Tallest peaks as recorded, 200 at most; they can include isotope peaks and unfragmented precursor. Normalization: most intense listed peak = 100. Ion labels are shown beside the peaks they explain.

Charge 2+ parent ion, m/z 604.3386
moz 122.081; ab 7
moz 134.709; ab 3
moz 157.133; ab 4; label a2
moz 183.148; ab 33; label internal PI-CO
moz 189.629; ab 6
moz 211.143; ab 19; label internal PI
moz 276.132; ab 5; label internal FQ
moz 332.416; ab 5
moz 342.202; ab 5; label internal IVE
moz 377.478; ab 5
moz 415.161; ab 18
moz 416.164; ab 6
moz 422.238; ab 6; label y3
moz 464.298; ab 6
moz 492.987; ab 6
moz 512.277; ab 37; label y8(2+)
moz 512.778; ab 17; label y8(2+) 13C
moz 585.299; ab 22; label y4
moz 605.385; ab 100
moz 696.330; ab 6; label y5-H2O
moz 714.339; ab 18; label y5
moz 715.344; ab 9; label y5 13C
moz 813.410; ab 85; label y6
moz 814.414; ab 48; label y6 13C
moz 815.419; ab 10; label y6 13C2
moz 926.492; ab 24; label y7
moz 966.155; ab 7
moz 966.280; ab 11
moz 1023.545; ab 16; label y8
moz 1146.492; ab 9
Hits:
1. LAPIVEYFQK (prob. 0.99)
Modifications: none; Molecular formula: C59H90N12O15; Calculated monoisotopic mass: 1206.6649 Da; Share of listed intensity explained: 66%; Backbone bonds with an ion: 6 of 9; From protein: arginine--tRNA ligase (SS50377_18688, V6LC91); Location: 280-289

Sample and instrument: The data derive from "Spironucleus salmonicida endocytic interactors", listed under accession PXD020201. The sample comes from Spironucleus salmonicida. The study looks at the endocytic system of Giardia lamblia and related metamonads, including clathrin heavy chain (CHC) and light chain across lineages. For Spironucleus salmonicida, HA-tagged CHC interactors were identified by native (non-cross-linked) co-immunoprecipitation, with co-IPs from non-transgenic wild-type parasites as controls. Protease used: trypsin. Instrument | Orbitrap Fusion Lumos.